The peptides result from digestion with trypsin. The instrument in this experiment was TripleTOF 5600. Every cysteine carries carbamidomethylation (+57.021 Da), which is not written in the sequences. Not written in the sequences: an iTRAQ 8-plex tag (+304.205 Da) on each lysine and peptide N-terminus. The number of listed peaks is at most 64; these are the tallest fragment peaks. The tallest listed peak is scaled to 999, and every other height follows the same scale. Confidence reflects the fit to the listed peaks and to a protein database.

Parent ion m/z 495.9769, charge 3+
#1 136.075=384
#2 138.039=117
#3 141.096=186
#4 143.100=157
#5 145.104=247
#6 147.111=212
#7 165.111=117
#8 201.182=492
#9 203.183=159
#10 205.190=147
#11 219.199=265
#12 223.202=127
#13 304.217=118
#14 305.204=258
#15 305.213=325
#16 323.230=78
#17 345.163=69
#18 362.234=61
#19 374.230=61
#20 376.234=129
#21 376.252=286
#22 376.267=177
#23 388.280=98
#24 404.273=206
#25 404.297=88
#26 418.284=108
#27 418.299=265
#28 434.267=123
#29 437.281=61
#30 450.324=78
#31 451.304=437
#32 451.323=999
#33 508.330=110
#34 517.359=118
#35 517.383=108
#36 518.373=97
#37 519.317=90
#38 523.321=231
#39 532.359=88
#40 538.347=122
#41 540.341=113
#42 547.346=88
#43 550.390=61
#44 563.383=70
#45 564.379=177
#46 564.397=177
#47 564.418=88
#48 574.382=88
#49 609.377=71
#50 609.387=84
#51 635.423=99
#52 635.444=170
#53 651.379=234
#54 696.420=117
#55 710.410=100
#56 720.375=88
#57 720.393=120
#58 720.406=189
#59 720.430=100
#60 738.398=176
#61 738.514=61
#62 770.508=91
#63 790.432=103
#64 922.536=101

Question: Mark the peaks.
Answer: 451.323 y1 +K | 635.444 y3 +AL | 418.284 y5^2 +SL | 376.252 b1 +A | 523.321 b2 +F | 651.379 b3 +Q | 922.536 b6 +SLA | 720.393 b4-18 | 305.213 intact tag

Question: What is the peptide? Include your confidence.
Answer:
#1 AFQSLALK 0.99

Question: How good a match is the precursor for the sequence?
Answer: The mass error is -5.9 ppm, as the calculated m/z is 495.9798.